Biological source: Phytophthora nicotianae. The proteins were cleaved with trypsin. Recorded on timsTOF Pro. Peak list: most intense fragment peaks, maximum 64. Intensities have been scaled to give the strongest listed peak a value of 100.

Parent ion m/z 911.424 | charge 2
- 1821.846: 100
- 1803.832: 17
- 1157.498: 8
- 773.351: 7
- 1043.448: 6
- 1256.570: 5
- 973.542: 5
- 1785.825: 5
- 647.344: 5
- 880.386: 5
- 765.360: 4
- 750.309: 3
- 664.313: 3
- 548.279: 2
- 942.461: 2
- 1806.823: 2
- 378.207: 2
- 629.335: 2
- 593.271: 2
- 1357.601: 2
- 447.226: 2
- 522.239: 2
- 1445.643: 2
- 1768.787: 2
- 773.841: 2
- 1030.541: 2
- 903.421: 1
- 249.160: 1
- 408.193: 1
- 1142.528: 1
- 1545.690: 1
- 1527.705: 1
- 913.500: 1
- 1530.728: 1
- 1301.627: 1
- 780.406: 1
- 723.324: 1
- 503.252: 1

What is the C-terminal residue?
Lysine [K].

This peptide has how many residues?
Number of residues: 16.

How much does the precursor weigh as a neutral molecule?
The calculation (m/z − 1.00728) × 2 returns 1820.833 Da.

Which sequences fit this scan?
YLTSTVNYDTAANTC[+57.0215]K [99%]

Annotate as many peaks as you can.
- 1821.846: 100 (precursor)
- 1803.832: 17 (unassigned)
- 1157.498: 8 (y10)
- 773.351: 7 (y14^2)
- 1043.448: 6 (y9)
- 1256.570: 5 (y11)
- 973.542: 5 (unassigned)
- 1785.825: 5 (unassigned)
- 647.344: 5 (b6-18)
- 880.386: 5 (y8)
- 765.360: 4 (y7)
- 750.309: 3 (unassigned)
- 664.313: 3 (y6)
- 548.279: 2 (b5-18)
- 942.461: 2 (b8)
- 1806.823: 2 (unassigned)
- 378.207: 2 (b3)
- 629.335: 2 (unassigned)
- 593.271: 2 (y5)
- 1357.601: 2 (y12)
- 447.226: 2 (b4-18)
- 522.239: 2 (y4)
- 1445.643: 2 (unassigned)
- 1768.787: 2 (unassigned)
- 773.841: 2 (unassigned)
- 1030.541: 2 (unassigned)
- 903.421: 1 (unassigned)
- 249.160: 1 (a2)
- 408.193: 1 (y3)
- 1142.528: 1 (unassigned)
- 1545.690: 1 (y14)
- 1527.705: 1 (unassigned)
- 913.500: 1 (unassigned)
- 1530.728: 1 (unassigned)
- 1301.627: 1 (unassigned)
- 780.406: 1 (unassigned)
- 723.324: 1 (unassigned)
- 503.252: 1 (unassigned)

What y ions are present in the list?
y3, y4, y5, y6, y7, y8, y9, y10, y11, y12 and y14.

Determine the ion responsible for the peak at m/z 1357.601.
The signal at m/z 1357.601 corresponds to y12, namely the last 12 residues (TVNYDTAANTCK), charge 1+.